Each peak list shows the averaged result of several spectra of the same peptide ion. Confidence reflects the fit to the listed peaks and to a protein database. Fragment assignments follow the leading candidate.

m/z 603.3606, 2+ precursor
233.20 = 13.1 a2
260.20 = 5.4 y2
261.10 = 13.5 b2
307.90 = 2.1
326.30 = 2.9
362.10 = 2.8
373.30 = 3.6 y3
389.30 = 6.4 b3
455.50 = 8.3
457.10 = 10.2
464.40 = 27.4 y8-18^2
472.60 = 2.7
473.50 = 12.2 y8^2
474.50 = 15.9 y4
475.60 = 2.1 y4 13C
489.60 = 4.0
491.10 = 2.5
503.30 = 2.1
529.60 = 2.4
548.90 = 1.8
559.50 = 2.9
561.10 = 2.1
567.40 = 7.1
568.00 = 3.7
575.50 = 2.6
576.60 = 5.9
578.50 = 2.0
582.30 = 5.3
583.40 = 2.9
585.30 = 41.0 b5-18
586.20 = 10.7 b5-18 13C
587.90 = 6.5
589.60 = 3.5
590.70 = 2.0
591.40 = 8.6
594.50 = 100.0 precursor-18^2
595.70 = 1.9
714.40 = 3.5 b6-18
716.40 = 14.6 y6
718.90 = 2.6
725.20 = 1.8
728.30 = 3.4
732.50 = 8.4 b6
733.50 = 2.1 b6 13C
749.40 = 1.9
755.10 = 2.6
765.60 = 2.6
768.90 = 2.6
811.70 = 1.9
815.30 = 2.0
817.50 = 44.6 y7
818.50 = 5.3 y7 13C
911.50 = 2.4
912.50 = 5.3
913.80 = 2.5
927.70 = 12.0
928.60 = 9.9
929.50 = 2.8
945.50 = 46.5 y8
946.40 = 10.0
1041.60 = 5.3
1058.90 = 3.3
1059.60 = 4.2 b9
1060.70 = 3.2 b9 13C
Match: FLQTLETILK
Conf.: confident
Modifications: none
Molecular formula: C57H96N12O16
Calculated mass: 1204.7067 Da
Matched intensity: 69%
Protein match: Nucleolar complex-associated protein 3 (noc3, O94288)
Position in protein: 310-319
Species: Schizosaccharomyces pombe

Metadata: organism=Schizosaccharomyces pombe. These are CID spectra. Fragment m/z values are accurate only to about 0.5.